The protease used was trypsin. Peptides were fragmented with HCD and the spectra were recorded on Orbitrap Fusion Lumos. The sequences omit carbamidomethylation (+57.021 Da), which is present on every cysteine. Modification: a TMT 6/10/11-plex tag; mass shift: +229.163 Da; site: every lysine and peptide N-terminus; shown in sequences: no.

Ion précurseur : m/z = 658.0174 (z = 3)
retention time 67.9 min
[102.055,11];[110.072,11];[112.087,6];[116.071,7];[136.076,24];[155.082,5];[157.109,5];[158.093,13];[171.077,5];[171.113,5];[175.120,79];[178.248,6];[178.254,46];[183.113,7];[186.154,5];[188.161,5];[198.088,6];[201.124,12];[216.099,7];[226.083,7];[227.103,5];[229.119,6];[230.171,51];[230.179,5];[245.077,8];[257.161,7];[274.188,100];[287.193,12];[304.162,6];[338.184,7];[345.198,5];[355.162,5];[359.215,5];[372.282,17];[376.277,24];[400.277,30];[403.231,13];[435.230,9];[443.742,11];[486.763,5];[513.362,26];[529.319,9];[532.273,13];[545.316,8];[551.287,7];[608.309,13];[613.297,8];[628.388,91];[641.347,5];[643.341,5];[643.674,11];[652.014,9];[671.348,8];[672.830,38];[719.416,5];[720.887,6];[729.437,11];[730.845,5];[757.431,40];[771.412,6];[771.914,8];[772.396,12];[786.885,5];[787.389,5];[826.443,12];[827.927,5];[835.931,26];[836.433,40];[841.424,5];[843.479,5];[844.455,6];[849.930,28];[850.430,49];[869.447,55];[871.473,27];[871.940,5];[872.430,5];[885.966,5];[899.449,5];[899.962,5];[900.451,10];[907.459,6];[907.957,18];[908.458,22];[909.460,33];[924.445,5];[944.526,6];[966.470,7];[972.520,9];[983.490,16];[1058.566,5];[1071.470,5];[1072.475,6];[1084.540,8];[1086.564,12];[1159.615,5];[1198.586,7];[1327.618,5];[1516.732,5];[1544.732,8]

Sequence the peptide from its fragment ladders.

Taking the precursor at m/z 658.0174 with its charge of 3+, we get a neutral mass of 1971.030 Da.

y ladder from the C-terminus, baseline water + proton = 19.018:
y1 175.120: +156.102 = R
y2 274.188: +99.068 = V
y3 403.231: +129.043 = E
y4 532.273: +129.042 = E
The gap from the last y ion to the whole peptide (MH+) is 1439.76, which corresponds to an unread stretch

We read the b series from the N-terminus, starting from a proton (1.007):
b1 287.193: +286.186 = G with the terminal +229.16
b2 400.277: +113.084 = L/I
b3 513.362: +113.085 = L/I
b4 628.388: +115.026 = D
b5 757.431: +129.043 = E
b6 871.473: +114.042 = N
b7 972.520: +101.047 = T
b8 1086.564: +114.044 = N

Joining the ladders at b 1086.564 and y 532.273: 354.21 = an unread stretch

Result: GLLDENTN[gap 354.21]EEVR, incomplete where a mass is shown. Read L as L or I.

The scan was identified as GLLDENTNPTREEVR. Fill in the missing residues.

354.21: PTR, 354.202 by calculation
Its calculated mass is 1971.022 Da, and the precursor gives 1971.030.

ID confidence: very strong, 99%
Peak annotations: immonium E at 102.055, immonium R-NH3 at 112.087, y1-H2O at 157.109, y1-NH3 at 158.093, y1 at 175.120, internal NT-H2O at 198.088, internal LD-CO at 201.124, internal NT at 216.099, internal LD at 229.119, tag ion at 230.171, internal DE at 245.077, y2-NH3 at 257.161, y2 at 274.188, b1 at 287.193, a2 at 372.282, b2 at 400.277, y3 at 403.231, y7-NH3^2 at 435.230, y7^2 at 443.742, b3 at 513.362, y4 at 532.273, y9^2 at 551.287, y10^2 at 608.309, internal PTREE at 613.297, b4 at 628.388, p-H2O^3 at 652.014, y5-NH3 at 671.348, y11^2 at 672.830, b11^2 at 720.887, a5 at 729.437, b5 at 757.431, y6-H2O at 771.412, y6-NH3 at 772.396, y13^2 at 786.885, y13^2+i at 787.389, b13-NH3^2 at 841.424, a6 at 843.479, b13^2 at 849.930, b13^2+i at 850.430, y7-NH3 at 869.447, b6 at 871.473, a7 at 944.526, b7 at 972.520, y8-NH3 at 983.490, a8 at 1058.566, y9-NH3 at 1084.540, b8 at 1086.564, y10-NH3 at 1198.586, y11-NH3 at 1327.618